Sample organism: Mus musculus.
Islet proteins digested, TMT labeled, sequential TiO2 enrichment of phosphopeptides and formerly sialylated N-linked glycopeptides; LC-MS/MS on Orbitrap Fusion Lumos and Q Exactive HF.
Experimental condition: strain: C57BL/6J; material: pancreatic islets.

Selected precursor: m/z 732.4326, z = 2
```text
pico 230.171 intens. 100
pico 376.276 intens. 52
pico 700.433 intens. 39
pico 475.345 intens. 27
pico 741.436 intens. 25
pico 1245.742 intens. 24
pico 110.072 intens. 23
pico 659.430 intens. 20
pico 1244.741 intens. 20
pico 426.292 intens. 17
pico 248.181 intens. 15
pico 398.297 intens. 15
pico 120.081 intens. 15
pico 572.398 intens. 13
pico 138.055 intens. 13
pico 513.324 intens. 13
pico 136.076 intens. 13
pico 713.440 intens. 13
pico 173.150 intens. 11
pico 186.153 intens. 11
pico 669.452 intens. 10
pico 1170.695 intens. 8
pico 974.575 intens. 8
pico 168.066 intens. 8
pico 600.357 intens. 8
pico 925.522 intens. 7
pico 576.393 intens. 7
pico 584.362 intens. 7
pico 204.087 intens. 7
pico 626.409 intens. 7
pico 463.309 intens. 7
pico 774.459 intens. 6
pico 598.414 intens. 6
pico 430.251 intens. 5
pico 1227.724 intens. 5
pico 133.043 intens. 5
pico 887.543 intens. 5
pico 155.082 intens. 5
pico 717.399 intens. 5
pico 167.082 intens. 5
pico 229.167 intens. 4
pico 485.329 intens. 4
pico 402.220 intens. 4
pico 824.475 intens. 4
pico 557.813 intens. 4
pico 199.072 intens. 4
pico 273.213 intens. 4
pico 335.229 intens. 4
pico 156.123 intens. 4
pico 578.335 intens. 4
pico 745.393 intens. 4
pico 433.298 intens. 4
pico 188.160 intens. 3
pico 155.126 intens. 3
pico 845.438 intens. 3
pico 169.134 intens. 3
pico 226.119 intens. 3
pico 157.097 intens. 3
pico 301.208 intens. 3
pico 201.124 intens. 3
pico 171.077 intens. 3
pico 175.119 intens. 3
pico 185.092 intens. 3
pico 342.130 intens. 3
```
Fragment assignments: y1 376.276; y2 475.345; y3 576.393; b2 426.292; b3 513.324; b4 626.409; b5 741.436; y4-CH4SO 659.430; y5-CH4SO 774.459; y6-CH4SO 887.543; y7-CH4SO 974.575; b6-CH4SO 824.475; b7-CH4SO 925.522; a2 398.297; a3 485.329; a4 598.414; a5 713.440; parent-CH4SO++ 700.433; cleaved tag 230.171
Candidate: [+229.1629]-PVSLN[+0.9840]M[+15.9949]TVK[+229.1629], 99%
Modified residues: a TMT 6/10/11-plex tag on the N-terminus, deamidation on N5, oxidation on M6 and a TMT 6/10/11-plex tag on K9; Share of listed intensity explained: 54%; Taxon: Mus musculus; Order taken from the database: P1-V2